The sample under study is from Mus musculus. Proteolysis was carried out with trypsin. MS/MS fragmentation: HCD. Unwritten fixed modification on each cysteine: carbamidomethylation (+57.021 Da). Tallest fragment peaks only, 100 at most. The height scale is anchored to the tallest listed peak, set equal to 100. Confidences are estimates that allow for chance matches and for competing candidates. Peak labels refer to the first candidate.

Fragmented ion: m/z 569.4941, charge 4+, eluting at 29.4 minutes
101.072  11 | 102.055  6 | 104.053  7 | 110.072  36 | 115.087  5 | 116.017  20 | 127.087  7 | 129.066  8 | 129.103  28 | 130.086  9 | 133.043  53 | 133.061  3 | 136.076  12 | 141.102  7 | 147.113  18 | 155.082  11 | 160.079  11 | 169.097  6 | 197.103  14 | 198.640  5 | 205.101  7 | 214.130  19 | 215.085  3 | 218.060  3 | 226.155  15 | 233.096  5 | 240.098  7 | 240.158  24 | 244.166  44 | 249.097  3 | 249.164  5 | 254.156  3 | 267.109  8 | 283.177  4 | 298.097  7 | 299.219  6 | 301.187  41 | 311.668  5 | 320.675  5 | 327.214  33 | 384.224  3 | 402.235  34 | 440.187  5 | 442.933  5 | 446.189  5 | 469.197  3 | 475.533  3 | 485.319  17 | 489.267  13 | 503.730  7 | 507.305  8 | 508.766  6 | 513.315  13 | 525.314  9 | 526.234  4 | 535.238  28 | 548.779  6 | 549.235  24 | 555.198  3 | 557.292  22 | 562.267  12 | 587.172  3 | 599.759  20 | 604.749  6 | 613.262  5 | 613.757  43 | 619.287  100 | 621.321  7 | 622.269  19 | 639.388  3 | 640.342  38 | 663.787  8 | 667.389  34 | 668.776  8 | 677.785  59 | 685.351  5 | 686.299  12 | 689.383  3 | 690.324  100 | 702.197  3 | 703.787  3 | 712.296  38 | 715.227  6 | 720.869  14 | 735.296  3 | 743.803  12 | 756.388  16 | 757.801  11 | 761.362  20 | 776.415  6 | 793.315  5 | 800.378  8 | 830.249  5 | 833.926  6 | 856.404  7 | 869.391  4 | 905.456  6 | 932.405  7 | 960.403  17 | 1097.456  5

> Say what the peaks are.
* 101.072 = Q immonium
* 102.055 = E immonium
* 110.072 = H immonium
* 127.087 = int GP-28
* 129.066 = int AG
* 129.103 = y1-18
* 130.086 = y1-17
* 133.043 = C(cam) immonium
* 147.113 = y1
* 155.082 = int GP
* 197.103 = b2-17
* 214.130 = b2
* 218.060 = int GC
* 226.155 = y2-18
* 244.166 = y2
* 249.097 = int HE-18
* 254.156 = b5-18^2
* 267.109 = int HE
* 283.177 = y3-18
* 298.097 = int CH
* 299.219 = a3
* 301.187 = y3
* 311.668 = b6-18^2
* 320.675 = b6^2
* 327.214 = b3
* 384.224 = y4-18
* 402.235 = y4
* 507.305 = b5-18
* 525.314 = b5
* 549.235 = b9^2
* 555.198 = int CHEQ
* 562.267 = y5
* 587.172 = int CCHE
* 604.749 = b10-18^2
* 613.757 = b10^2
* 619.287 = y6
* 640.342 = b6
* 668.776 = b11-18^2
* 677.785 = b11^2
* 690.324 = y7
* 757.801 = b12^2
* 761.362 = y8
* 793.315 = b13^2
* 800.378 = b7
* 932.405 = a8
* 960.403 = b8
* 1097.456 = b9

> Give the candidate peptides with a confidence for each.
GRLPTDCCHEQCAAGCTGPK
Estimated confidence: firm

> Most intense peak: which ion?
The peak at m/z 690.324 is the ion y7, which here means the last 7 residues (AGCTGPK), charge 1+.

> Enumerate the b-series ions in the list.
b2, b3, b5, b6, b7, b8, b9, b10, b11, b12 and b13.

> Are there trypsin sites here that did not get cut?
1 found, after R2.

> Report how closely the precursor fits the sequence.
By calculation the m/z is 569.4922, which means an error of +3.3 ppm.